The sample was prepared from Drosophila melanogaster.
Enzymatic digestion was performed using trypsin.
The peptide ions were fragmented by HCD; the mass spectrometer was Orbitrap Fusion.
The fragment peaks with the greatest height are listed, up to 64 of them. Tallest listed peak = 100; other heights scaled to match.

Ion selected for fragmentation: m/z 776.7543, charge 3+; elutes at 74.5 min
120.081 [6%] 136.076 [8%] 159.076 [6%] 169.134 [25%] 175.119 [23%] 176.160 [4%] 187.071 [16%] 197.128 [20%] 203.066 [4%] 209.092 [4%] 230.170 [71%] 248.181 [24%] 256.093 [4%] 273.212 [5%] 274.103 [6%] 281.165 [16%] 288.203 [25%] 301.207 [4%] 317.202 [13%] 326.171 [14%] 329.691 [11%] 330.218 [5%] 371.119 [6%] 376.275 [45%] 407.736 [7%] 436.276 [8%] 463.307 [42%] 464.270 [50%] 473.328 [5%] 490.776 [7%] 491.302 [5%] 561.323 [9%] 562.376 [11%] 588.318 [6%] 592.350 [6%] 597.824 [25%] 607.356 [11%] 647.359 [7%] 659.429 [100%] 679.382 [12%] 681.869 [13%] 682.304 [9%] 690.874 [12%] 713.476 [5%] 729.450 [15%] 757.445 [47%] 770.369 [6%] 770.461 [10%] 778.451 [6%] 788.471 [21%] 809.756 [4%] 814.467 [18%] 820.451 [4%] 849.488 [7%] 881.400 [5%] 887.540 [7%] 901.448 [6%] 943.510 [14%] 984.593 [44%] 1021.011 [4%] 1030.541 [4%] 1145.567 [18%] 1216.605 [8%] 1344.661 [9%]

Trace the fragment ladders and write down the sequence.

The neutral mass calculated from the precursor m/z 776.7543 and charge 3+ is 2327.241 Da.

y series, read from the C-terminus, starting from water plus a proton (19.018):
y1 376.275: +357.257 = K(+229.16)
y2 463.307: +87.032 = S
y3 562.376: +99.069 = V
y4 659.429: +97.053 = P
y5 788.471: +129.042 = E
y6 887.540: +99.069 = V
y7 984.593: +97.053 = P
Remainder from the last y ion to MH+: 1343.66 = a gap, left open

Stepping through the b ions from the N-terminus, beginning from a proton (1.007):
b1 317.202: +316.195 = S with the terminal +229.16
b2 464.270: +147.068 = F
b3 561.323: +97.053 = P
b5 757.445: +196.122 = a gap, perhaps P + V
b6 814.467: +57.022 = G
b7 943.510: +129.043 = E
b8 1030.541: +87.031 = S
b9 1145.567: +115.026 = D
b10 1216.605: +71.038 = A
b11 1344.661: +128.056 = Q

These steps get as far as [TMT6plex]-SFP[196.122]GESDAQPVEPVSK[TMT6plex], leaving the gaps open.

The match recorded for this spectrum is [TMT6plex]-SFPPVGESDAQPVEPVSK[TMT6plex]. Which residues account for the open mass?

PV accounts for the 196.122 gap (calc. 196.121).
Calculated mass 2327.241 Da; observed 2327.241 Da.

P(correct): 99%
Assigned peaks:
120.08  Imm-F
159.08  internal GE-28
169.13  internal PV-28
187.07  internal GE
197.13  internal PV
203.07  internal SD
230.17  intact tag
256.09  internal GES-18
274.10  internal GES
317.20  b(1)
326.17  internal PVE
330.22  y(4)(2+)
376.28  y(1)
436.28  a(2)
463.31  y(2)
464.27  b(2)
561.32  b(3)
562.38  y(3)
592.35  y(9)(2+)
659.43  y(4)
729.45  a(5)
757.45  b(5)
770.46  y(5)-18
788.47  y(5)
814.47  b(6)
887.54  y(6)
943.51  b(7)
984.59  y(7)
1030.54  b(8)
1145.57  b(9)
1216.61  b(10)
1344.66  b(11)